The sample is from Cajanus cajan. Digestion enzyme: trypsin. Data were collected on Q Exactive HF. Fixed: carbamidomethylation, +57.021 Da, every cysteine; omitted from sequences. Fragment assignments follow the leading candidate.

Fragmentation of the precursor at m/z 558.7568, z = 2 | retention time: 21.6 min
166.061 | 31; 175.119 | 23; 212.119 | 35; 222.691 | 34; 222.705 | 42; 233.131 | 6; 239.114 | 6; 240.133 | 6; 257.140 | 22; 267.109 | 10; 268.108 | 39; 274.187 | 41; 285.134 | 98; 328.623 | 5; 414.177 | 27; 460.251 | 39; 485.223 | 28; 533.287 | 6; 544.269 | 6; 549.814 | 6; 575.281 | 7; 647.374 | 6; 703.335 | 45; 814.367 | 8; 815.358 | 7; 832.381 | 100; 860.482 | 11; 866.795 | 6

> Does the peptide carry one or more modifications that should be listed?
Negative.

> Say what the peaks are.
175.119  y1
239.114  HE-CO internal
257.140  a2
267.109  HE internal
274.187  y2
285.134  b2
414.177  b3
460.251  y4
485.223  y8++
575.281  y5
703.335  y6
814.367  y7-H2O
815.358  y7-NH3
832.381  y7

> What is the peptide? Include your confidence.
* FHEQDGEVR, secure

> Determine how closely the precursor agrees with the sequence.
The m/z calculates to 558.7571, so the error is -0.5 ppm.

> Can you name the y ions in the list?
y1, y2, y4, y5, y6, y7 and y8.